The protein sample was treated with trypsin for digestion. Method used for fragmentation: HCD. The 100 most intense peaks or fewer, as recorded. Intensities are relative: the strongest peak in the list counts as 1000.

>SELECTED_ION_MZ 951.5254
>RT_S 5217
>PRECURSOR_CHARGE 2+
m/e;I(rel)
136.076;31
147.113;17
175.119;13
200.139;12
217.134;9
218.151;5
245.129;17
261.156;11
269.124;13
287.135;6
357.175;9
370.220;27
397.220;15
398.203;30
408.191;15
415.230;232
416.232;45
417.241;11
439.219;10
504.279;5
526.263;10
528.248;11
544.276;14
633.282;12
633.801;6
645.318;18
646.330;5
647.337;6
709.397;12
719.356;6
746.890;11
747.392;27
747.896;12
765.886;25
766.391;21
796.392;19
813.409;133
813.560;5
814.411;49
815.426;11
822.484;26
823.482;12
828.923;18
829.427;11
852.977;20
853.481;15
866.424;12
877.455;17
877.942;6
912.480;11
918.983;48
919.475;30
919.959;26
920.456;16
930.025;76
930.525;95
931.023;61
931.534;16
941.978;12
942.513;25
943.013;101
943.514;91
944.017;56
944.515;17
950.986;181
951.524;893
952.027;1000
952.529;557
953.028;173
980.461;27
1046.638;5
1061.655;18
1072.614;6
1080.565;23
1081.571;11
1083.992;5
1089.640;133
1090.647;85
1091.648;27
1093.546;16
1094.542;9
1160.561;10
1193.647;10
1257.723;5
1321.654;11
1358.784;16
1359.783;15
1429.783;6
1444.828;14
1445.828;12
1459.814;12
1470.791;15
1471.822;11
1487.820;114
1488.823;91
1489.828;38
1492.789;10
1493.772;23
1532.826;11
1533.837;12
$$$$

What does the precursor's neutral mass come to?
The expression (m/z − 1.00728) × 2 evaluates to 1901.036 Da.

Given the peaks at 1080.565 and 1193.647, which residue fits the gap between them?
It works out to 113.082, which fits leucine or isoleucine (L/I) (residue mass 113.084).

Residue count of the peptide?
18 residues in total.

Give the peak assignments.
* 147.113 = y1 +K
* 261.156 = y2 +N
* 415.230 = y4 +PG
* 544.276 = y5 +E
* 645.318 = y6 +T
* 813.409 = y8 +PA
* 912.480 = y9 +V
* 1080.565 = y11 +PA
* 1193.647 = y12 +L
* 1532.826 = y15 +PLE
* 370.220 = b3 +(carb)-GLR
* 709.397 = b6 +PLE
* 822.484 = b7 +L
* 1089.640 = b10 +PAV
* 1257.723 = b12 +PA
* 1358.784 = b13 +T
* 1487.820 = b14 +E
* 397.220 = y4-18
* 398.203 = y4-17
* 526.263 = y5-18
* 796.392 = y8-17
* 1072.614 = b10-17
* 1470.791 = b14-17
* 942.513 = precursor-18(2+)
* 943.013 = precursor-17(2+)
* 951.524 = precursor(2+)
* 269.124 = int. PGN
* 416.232 = y4+i
* 814.411 = y8+i
* 823.482 = b7+i
* 943.514 = precursor-17(2+)+i
* 944.017 = precursor-17(2+)+2i
* 944.515 = precursor-17(2+)+3i
* 952.027 = precursor(2+)+i
* 952.529 = precursor(2+)+2i
* 953.028 = precursor(2+)+3i
* 1081.571 = y11+i
* 1090.647 = b10+i
* 1091.648 = b10+2i
* 1359.783 = b13+i
* 1488.823 = b14+i
* 1489.828 = b14+2i
* 1533.837 = y15+i

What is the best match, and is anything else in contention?
(carb)-GLRPLELPAVPATEPGNK
Match confidence: confident

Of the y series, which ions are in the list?
y1, y2, y4, y5, y6, y8, y9, y11, y12 and y15.